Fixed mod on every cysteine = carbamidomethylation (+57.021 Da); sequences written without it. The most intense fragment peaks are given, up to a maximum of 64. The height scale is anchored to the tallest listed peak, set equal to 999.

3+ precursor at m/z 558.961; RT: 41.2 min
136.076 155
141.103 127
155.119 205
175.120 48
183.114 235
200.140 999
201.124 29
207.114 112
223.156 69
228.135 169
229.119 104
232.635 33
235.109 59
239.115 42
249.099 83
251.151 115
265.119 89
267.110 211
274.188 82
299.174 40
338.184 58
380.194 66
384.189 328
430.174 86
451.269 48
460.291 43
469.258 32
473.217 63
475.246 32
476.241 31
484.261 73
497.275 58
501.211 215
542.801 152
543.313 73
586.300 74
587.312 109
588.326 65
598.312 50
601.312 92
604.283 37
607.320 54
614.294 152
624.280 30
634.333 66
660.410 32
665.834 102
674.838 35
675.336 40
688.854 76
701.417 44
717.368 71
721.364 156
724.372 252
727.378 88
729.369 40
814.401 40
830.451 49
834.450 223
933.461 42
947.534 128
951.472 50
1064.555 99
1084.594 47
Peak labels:
136.076,immonium Y
183.114,int(LS-H2O)
200.140,a2
201.124,int(LS)
207.114,int(AY-CO)
223.156,int(HI-CO)
228.135,b2
229.119,y2-H2O
235.109,int(AY)
239.115,int(EH-CO)
249.099,int(EH-H2O)
251.151,int(HI)
267.110,int(EH)
299.174,b3
338.184,int(LSH)
380.194,int(EHI)
384.189,y3
430.174,int(YEH)
451.269,int(HILS)
475.246,int(SHLH)
497.275,y4
501.211,int(AYEH)
542.801,y9++
598.312,y10-H2O++
607.320,y10++
634.333,y5
688.854,y11++
721.364,y6
724.372,y12++
834.450,y7
947.534,y8
1084.594,y9
Proposed peptides: {"NIAYEHILSHLHEV": "99%"}
Intensity explained: 67% | Cleavages seen: 10 of 13 | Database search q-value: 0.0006 | Species: Homo sapiens | Precursor neutral mass: 1673.861 Da

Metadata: Derived from Homo sapiens. Experimental condition: material: lens fiber cells; extract: urea-insoluble fraction; lens region: inner nucleus. Proteins were subjected to digestion with trypsin. Spectra were acquired by HCD fragmentation; the instrument was Q Exactive.